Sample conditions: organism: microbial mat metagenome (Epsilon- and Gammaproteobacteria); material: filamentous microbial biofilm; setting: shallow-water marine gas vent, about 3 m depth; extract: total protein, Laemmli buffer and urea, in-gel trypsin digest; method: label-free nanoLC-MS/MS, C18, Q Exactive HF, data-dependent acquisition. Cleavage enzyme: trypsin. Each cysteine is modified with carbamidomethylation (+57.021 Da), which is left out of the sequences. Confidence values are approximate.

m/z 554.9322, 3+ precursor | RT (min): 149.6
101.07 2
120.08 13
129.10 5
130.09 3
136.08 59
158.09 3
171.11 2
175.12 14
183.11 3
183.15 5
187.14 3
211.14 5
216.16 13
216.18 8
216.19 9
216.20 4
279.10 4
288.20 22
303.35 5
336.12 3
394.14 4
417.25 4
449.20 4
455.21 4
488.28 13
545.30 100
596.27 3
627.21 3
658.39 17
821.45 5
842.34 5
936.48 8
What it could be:
1. IGYDFMDYLGAELR (50%)
2. LGYDFMDYLGAELR (50%)
Ions assigned, assuming the first: 175.12 = y1 +R | 288.20 = y2 +L | 417.25 = y3 +E | 488.28 = y4 +A | 545.30 = y5 +G | 658.39 = y6 +L | 821.45 = y7 +Y | 936.48 = y8 +D | 171.11 = b2 +IG | 449.20 = b4 +YD | 596.27 = b5 +F | 842.34 = b7 +MD | 158.09 = y1-NH3 | 279.10 = int. YD | 336.12 = int. GYD | 394.14 = int. DFM | 120.08 = immonium F | 136.08 = immonium Y